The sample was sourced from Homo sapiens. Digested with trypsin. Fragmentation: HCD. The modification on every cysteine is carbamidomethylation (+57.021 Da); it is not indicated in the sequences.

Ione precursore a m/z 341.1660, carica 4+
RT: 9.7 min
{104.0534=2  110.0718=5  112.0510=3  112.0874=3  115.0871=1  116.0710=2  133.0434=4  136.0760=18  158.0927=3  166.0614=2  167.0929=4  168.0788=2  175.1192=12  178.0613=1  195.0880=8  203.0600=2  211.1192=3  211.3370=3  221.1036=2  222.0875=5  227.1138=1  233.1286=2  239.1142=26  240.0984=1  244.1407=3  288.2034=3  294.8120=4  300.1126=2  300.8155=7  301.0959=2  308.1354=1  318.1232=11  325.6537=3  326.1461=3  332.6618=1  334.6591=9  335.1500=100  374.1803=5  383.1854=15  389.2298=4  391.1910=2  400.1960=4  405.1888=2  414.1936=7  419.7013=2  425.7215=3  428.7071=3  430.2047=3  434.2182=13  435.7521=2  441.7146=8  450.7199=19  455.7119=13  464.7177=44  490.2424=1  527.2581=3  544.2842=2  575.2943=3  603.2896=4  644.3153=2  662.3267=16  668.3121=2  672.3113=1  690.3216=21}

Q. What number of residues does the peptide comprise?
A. 11 amino acid residues.

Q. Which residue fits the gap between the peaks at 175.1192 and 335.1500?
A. It works out to 160.0308, which fits cysteine (C) with carbamidomethylation (residue mass 160.0306).

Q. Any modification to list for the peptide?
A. No reportable modification.

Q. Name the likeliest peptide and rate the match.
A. THSGERPYVCR, 99%

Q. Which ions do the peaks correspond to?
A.
- 110.0718: immonium H
- 112.0874: immonium R-NH3
- 133.0434: immonium C(cam)
- 136.0760: immonium Y
- 158.0927: y1-NH3
- 168.0788: y2 2+
- 175.1192: y1
- 211.1192: a2
- 221.1036: b2-H2O
- 239.1142: b2
- 308.1354: b3-H2O
- 318.1232: y2-NH3
- 325.6537: b6-H2O 2+
- 326.1461: b3
- 334.6591: b6 2+
- 335.1500: y2
- 374.1803: b7-H2O 2+
- 383.1854: b7 2+
- 425.7215: y6 2+
- 430.2047: internal-SGER
- 434.2182: y3
- 455.7119: b8-H2O 2+
- 464.7177: b8 2+
- 490.2424: y7 2+
- 668.3121: b6

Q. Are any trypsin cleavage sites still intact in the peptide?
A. No, none.

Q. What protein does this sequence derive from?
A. Zinc finger protein 133 (ZNF133, P52736), residues 515 to 525; number of other genes with the same peptide: 1.

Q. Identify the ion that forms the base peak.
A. The ion observed at m/z 335.1500 is y2. It represents the last 2 residues (CR), charge 1+.

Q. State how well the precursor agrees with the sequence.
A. Referenced to the computed m/z of 341.1649, the error is +3.1 ppm.